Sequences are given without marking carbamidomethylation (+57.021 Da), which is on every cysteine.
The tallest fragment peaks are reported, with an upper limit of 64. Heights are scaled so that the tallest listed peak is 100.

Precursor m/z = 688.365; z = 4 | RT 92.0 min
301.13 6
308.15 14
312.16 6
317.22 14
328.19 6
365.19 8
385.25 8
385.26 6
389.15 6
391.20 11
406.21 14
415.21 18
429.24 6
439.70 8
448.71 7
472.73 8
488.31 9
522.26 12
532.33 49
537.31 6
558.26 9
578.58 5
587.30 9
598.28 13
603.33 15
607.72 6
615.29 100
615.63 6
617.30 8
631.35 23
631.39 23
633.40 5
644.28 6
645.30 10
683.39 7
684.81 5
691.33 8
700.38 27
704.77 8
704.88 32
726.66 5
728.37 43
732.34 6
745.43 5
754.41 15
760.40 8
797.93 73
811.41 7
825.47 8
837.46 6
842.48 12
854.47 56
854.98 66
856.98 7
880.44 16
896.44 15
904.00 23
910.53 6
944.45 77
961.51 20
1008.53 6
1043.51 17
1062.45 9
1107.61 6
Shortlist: no confident match

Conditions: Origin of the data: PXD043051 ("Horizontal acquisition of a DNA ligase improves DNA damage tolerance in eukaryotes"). Organism of origin: Adineta vaga. Sample details: material: whole animal soluble protein extract. Digestion protease: trypsin. Acquisition was done on timsTOF Pro.